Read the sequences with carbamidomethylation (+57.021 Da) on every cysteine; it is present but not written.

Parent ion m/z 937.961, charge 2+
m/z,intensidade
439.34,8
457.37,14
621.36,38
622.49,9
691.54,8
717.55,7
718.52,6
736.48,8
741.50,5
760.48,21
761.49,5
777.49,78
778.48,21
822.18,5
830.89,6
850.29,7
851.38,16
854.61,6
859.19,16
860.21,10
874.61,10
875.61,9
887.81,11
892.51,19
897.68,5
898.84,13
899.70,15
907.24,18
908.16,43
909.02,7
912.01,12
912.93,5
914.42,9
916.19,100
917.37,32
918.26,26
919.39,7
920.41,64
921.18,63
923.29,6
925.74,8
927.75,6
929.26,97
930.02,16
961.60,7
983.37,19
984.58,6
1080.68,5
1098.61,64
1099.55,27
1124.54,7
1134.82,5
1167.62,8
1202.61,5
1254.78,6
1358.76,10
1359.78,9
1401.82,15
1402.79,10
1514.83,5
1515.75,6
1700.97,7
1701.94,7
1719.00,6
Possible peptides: {"TGGKISFYEDRNFQGR": "almost certain, 99%"}
Modifications: none; Formula: C82H123N25O26; Backbone bonds with an ion: 10 of 15; Protein match: Gamma-crystallin S (Crygs, O35486); Position in protein: 4-19; Stretches of unproven order: G3-I5, S6-F7, N12-F13, Q14-G15
Marked peaks: 621.36: y5+ | 777.49: y6+ | 892.51: y7+ | 859.19: y14++ | 887.81: y15++ | 457.37: b5+ | 691.54: b7+ | 854.61: b8+ | 1098.61: b10+ | 1254.78: b11+ | 1515.75: b13+ | 1700.97: b15+ | 760.48: y6-NH3+ | 1167.62: y9-NH3+ | 1514.83: y12-NH3+ | 439.34: b5-H2O+ | 1080.68: b10-H2O+ | 929.26: prec-H2O++ | 622.49: y5+ isotope | 761.49: y6-NH3+ isotope | 778.48: y6+ isotope | 1099.55: b10+ isotope | 1701.94: b15+ isotope

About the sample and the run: The sample analysed here came from Mus musculus. Retinas lysed in 8 M urea/ammonium bicarbonate, reduced, alkylated, trypsin digested, C18 desalted; nanoLC (BioZen Peptide XB-C18) with positive ESI on LTQ Orbitrap Velos Pro, data-dependent CID MS/MS, label-free quantification. Proteolysis: trypsin. Measurements were performed with LTQ Orbitrap Velos as the instrument. Expect fragment mass errors of up to 0.5 m/z.